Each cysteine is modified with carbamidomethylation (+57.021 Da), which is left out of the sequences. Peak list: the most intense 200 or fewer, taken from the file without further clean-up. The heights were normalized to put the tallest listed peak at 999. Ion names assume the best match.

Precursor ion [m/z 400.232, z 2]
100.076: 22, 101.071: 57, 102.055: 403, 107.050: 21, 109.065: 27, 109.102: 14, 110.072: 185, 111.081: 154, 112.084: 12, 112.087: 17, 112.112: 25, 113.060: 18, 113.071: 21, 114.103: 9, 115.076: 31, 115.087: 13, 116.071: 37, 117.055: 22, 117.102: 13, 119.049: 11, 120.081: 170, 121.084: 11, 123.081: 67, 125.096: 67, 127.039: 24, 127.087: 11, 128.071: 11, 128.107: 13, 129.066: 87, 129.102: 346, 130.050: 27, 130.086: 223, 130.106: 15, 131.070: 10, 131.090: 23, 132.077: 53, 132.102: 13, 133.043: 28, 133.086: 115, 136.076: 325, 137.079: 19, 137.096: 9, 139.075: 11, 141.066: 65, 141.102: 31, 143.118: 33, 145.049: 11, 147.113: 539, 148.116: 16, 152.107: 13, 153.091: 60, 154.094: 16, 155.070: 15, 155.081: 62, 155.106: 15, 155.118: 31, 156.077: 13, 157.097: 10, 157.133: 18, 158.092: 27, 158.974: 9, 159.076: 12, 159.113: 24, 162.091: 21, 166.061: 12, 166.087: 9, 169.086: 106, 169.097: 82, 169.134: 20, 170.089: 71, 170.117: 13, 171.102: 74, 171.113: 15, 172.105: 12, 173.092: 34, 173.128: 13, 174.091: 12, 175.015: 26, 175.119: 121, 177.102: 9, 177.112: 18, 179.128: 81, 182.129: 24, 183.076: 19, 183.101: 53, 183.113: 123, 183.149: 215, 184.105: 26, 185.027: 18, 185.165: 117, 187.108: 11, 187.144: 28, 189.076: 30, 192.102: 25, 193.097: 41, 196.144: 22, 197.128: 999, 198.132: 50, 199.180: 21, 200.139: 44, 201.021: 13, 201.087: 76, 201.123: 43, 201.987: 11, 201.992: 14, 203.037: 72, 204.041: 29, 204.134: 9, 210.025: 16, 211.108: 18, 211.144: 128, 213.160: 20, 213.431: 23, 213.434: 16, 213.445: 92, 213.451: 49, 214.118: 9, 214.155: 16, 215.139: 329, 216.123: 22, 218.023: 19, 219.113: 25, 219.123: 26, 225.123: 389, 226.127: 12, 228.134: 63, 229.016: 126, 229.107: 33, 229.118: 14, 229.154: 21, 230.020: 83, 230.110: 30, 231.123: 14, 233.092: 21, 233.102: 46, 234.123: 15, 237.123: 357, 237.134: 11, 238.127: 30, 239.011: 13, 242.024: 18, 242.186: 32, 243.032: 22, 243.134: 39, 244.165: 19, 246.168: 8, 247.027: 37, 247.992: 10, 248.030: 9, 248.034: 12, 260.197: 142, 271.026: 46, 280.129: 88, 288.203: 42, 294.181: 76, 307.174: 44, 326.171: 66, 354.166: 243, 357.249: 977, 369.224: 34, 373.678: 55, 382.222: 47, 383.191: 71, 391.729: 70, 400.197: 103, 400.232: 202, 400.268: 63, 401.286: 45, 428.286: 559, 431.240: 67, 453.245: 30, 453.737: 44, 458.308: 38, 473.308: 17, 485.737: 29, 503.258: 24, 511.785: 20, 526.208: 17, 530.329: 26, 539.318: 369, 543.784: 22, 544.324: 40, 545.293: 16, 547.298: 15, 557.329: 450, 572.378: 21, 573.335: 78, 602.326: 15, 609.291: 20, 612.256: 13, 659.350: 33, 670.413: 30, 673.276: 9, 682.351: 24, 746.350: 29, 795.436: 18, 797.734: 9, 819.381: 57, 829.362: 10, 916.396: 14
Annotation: y1 = 147.113, y2 = 260.197, y3 = 357.249, y4 = 428.286, y5 = 557.329, y6 = 670.413, b2 = 243.134, y1-H2O = 129.102, y1-NH3 = 130.086, y2-H2O = 242.186, y5-H2O = 539.318, b2-H2O = 225.123, b3-H2O = 354.166, a1 = 102.055, a2 = 215.139, precursor^2 = 400.232, int(AP-CO) = 141.102, int(AP) = 169.097, int(EA-CO) = 173.092, int(EA-H2O) = 183.076, int(PL-CO) = 183.149, int(EA) = 201.087, int(PL) = 211.144, y1-H2O isotope = 130.106, y1-NH3 isotope = 131.090, y1 isotope = 148.116, b2-H2O isotope = 226.127
Assignment: ELEAPLK 99%
Mods: none
Chemical formula: C36H62N8O12
Calculated monoisotopic mass: 798.4487 Da
Cleavages seen: 6 of 6
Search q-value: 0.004
Order taken from the database: none

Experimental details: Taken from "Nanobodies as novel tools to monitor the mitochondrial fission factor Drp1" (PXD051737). Sample from Homo sapiens. Recorded for this sample: strain: U2OS; material: cell lysate pull-down (bound fraction); extract: nanotrap immunoprecipitation. The protease used was trypsin. The peptides were measured on Q Exactive HF. Where isotope peaks gave a fragment's charge, it was converted to its singly charged m/z.